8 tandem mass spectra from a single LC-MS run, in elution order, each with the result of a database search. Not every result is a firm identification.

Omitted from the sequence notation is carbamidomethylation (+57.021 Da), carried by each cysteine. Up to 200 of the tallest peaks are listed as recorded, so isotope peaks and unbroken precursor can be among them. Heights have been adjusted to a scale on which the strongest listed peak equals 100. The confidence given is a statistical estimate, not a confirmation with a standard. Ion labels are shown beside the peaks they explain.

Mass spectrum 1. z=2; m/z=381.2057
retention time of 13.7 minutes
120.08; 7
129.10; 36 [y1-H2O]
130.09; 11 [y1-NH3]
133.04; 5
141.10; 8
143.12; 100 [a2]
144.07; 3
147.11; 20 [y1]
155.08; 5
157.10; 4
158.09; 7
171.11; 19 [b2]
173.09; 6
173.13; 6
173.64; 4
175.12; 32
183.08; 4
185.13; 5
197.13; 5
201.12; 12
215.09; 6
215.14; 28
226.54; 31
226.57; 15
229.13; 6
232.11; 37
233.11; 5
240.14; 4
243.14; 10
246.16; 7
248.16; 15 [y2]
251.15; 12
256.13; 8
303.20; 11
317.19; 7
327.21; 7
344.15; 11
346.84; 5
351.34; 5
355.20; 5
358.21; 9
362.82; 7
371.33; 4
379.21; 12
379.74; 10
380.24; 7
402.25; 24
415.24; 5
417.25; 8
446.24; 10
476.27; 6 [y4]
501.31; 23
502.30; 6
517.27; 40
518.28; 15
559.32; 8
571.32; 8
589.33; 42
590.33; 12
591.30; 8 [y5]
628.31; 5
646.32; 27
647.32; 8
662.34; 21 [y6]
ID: VADDITK
Assignment confidence: 80%

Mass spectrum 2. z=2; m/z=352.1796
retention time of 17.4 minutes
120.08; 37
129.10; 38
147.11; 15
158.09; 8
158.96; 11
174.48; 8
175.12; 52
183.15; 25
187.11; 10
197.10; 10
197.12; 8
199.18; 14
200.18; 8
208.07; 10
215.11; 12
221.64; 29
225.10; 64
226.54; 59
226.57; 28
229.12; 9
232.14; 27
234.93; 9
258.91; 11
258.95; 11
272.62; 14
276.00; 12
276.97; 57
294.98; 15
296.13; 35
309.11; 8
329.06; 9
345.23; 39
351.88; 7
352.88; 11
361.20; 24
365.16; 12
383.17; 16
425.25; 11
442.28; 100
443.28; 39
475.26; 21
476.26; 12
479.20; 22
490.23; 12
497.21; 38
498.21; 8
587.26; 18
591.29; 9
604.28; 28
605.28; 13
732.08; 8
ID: unidentified

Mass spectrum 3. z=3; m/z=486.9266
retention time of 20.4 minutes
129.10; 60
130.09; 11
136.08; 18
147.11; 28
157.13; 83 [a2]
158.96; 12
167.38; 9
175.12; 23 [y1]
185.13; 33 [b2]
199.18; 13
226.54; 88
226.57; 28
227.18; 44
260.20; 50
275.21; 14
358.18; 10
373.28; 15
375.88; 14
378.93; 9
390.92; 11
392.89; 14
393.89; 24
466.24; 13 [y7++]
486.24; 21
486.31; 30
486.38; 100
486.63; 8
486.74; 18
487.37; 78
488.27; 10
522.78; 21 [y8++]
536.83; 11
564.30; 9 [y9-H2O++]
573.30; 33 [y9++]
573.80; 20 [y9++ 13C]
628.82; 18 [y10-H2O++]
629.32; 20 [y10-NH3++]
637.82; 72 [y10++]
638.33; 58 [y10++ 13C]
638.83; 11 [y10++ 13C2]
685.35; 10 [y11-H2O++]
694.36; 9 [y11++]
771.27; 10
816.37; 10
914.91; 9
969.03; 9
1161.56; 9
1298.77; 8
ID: ALETLTQQDQRR
Assignment confidence: 98%
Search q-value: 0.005
Order not shown by the fragments: T6-R11

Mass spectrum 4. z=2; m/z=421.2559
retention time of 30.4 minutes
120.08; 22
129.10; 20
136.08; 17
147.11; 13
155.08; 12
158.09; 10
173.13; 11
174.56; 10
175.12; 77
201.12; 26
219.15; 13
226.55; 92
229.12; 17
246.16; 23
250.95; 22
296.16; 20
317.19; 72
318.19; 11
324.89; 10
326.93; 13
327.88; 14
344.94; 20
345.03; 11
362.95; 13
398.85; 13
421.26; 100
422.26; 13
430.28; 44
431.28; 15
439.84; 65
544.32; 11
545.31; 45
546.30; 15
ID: not identified

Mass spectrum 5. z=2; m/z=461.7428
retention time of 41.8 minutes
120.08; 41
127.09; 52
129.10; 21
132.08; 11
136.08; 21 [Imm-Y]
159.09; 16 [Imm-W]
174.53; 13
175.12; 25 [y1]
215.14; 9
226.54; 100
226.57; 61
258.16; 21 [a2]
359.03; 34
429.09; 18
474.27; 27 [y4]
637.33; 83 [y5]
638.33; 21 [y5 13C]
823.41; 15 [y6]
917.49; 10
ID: VWYAVER
Assignment confidence: 90%
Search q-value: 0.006
Order not shown by the fragments: A4-E6

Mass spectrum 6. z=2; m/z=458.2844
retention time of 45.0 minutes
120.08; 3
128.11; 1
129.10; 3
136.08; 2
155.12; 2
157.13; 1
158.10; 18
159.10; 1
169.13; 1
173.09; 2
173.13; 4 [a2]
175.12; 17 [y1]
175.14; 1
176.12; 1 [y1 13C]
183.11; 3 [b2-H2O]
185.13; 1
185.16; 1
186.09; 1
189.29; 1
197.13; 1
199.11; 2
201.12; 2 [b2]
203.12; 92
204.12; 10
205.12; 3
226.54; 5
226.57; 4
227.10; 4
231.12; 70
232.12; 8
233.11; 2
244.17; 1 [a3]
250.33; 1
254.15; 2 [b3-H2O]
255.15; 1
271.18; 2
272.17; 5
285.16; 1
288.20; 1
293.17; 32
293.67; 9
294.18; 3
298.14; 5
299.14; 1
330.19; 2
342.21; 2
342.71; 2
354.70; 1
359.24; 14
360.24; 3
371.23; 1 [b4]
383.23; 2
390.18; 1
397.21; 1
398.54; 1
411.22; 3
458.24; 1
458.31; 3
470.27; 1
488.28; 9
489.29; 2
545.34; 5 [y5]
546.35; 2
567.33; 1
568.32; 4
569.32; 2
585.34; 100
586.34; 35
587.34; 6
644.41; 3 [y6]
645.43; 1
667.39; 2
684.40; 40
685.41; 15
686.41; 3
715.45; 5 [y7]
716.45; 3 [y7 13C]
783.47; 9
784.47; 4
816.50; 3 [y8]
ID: VTAVSLIGR
Assignment confidence: 80%
Probable second peptide in the scan: MVVPEALR, charge 2, m/z 457.76; its peaks: 231.12 b2, 288.20 y2, 330.19 b3, 359.24 y3, 488.28 y4, 585.34 y5, 684.40 y6, 783.47 y7

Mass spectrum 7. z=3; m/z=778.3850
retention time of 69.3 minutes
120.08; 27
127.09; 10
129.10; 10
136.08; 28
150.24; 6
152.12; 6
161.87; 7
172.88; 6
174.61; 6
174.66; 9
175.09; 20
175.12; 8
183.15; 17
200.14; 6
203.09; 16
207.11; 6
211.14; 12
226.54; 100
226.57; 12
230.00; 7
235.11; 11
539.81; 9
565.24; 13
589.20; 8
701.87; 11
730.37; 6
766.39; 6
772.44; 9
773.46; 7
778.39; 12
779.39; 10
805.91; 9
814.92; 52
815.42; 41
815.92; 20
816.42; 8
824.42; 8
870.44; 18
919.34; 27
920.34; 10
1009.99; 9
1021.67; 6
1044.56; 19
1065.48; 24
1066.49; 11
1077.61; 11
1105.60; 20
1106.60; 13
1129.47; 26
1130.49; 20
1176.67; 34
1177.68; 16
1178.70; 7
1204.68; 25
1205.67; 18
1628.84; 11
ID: none found

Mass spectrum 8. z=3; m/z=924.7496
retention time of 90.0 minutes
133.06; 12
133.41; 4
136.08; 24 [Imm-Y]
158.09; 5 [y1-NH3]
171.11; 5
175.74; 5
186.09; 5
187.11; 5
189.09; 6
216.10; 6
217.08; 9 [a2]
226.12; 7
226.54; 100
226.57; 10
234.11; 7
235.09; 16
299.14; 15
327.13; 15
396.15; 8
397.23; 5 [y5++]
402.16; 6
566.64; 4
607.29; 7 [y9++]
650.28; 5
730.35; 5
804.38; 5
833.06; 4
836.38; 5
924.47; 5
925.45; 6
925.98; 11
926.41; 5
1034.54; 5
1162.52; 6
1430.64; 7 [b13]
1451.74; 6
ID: DEDGSIADRWADVEM[Oxidation]TDGWYRIR
Assignment confidence: 50%
Other candidates: YYSVFDTTNAQVGIANTQYTNADTN isolated at M+1 - 15%
The evidence is split between these peptides.

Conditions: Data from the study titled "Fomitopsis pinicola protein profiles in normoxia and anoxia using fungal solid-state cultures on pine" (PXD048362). The sample derives from Fomitopsis pinicola. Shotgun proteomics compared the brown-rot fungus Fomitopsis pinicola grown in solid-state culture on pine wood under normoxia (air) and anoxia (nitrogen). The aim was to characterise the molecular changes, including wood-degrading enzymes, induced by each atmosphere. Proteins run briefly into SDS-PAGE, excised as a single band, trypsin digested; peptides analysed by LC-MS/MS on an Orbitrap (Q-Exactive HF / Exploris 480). The protease used was trypsin. The instrument used was Orbitrap Exploris 480.